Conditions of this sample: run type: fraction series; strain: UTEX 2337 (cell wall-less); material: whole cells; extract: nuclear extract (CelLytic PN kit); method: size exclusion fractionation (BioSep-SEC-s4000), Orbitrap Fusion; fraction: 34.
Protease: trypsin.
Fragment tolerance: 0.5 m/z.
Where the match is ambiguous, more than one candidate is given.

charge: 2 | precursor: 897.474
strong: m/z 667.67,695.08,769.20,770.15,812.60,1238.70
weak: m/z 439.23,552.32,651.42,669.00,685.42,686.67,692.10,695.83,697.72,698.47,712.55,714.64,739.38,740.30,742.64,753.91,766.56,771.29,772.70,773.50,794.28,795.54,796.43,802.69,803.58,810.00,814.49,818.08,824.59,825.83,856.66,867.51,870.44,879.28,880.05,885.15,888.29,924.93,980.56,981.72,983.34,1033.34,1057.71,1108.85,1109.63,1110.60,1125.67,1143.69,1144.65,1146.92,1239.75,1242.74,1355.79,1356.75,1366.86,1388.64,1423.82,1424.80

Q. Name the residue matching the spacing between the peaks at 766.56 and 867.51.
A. Observed 100.95, residue mass 101.05, matched to threonine (T).

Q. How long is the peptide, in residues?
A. It contains 16 residues.

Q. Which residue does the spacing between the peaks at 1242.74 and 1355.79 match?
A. The gap equals 113.05 and corresponds to leucine or isoleucine (L/I), which has a residue mass of 113.08.

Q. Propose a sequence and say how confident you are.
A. VASLGKEELTDVIYEK [99%]

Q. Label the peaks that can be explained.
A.
| m/z | ion |
|---|---|
| 439.23 | y3 |
| 552.32 | y4 |
| 651.42 | y5 |
| 685.42 | b7 |
| 766.56 | y6 |
| 769.20 | y13++ |
| 812.60 | y14++ |
| 814.49 | b8 |
| 867.51 | y7 |
| 980.56 | y8 |
| 981.72 | y8 isotope |
| 1109.63 | y9 |
| 1110.60 | y9 isotope |
| 1125.67 | b11-H2O |
| 1143.69 | b11 |
| 1144.65 | b11 isotope |
| 1238.70 | y10 |
| 1239.75 | y10 isotope |
| 1242.74 | b12 |
| 1355.79 | b13 |
| 1356.75 | b13 isotope |
| 1366.86 | y11 |
| 1423.82 | y12 |
| 1424.80 | y12 isotope |

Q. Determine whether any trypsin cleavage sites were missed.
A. 1 in total, after K6.